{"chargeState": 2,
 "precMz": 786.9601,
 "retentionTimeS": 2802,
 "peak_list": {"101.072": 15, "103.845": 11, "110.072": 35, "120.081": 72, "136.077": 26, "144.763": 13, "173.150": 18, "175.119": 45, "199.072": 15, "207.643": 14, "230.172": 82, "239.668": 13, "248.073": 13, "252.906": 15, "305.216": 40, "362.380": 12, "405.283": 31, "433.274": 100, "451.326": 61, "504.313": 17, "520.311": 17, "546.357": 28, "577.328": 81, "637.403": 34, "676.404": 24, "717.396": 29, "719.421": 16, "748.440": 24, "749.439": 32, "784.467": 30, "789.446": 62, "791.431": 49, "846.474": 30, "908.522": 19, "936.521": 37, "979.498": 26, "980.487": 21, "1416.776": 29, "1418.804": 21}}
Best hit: [TMTpro]-QLQDFWK[TMTpro]
P(correct): 98%
Mods: a TMTpro tag on the N-terminus and a TMTpro tag on K7
Error: +6.3 ppm
Intensity explained: 42%
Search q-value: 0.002
Measured neutral mass: 1571.906 Da
Residues whose order the peaks leave open: Q3-D4
Peak identities: 101.072 immonium Q; 120.081 immonium F; 305.216 whole tag; 405.283 a1; 433.274 b1; 451.326 y1; 546.357 b2; 637.403 y2; 784.467 y3; 789.446 b4; 908.522 a5; 936.521 b5

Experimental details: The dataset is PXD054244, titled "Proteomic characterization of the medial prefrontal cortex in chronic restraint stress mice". The sample analysed here came from Mus musculus. Experimental condition: material: medial prefrontal cortex. The digestion used trypsin. These spectra were measured on Orbitrap Fusion Lumos.